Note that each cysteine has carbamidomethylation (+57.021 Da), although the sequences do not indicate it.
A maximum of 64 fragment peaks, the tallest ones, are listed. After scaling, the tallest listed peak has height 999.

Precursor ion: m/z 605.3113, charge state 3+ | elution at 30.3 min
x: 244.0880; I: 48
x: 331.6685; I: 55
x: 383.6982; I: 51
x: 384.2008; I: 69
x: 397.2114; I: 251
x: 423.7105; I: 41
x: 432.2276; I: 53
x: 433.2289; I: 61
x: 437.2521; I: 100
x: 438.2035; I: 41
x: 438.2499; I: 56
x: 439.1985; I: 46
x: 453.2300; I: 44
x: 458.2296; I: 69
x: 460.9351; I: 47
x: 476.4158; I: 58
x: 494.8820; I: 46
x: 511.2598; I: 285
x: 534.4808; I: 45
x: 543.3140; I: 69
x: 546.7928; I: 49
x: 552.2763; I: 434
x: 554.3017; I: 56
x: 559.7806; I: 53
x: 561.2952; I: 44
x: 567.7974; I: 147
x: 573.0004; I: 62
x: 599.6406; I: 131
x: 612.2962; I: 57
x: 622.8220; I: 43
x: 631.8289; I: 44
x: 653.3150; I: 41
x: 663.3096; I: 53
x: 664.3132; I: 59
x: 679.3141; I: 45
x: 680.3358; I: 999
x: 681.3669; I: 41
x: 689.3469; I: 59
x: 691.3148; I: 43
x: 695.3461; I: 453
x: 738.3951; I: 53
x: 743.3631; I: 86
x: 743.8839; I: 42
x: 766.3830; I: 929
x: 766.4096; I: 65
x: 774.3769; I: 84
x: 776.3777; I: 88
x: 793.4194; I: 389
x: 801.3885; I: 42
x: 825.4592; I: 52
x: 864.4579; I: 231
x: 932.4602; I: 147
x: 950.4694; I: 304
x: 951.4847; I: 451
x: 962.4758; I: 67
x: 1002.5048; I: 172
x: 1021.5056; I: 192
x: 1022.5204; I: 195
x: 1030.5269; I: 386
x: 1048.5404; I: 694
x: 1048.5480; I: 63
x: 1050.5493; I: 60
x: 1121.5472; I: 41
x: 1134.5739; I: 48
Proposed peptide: ATRPGPDAPSAIQDYVR
ID confidence: 0.99
Next best: nothing close
Modifications: none
Formula: C78H124N24O26
Calculated monoisotopic mass: 1812.9119 Da
Mass error: +0.1 ppm
Matched intensity: 76%
Bonds covered: 9 of 16
Precursor neutral mass: 1812.912 Da
Stretches of unproven order: A1-R3, P4-D7, Y15-R17
Fragment ions: y3 437.2521; y4 552.2763; y5 680.3358; y6 793.4194; y6^2+ 397.2114; y7 864.4579; y8 951.4847; y9 1048.5404; y14^2+ 743.3631; b7 695.3461; b8 766.3830; b8^2+ 383.6982; b9^2+ 432.2276; b10 950.4694; b11 1021.5056; b11^2+ 511.2598; b12^2+ 567.7974; b13^2+ 631.8289; b14^2+ 689.3469; y5-NH3 663.3096; y5-H2O^2+ 331.6685; y9-H2O 1030.5269; b9-NH3^2+ 423.7105; b10-H2O 932.4602; b13-H2O^2+ 622.8220; precursor-NH3^3+ 599.6406; int(PSAIQD) 612.2962

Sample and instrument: The sample is from Caulobacter vibrioides NA1000. Enzyme used for proteolysis: trypsin. Source instrument: timsTOF Pro.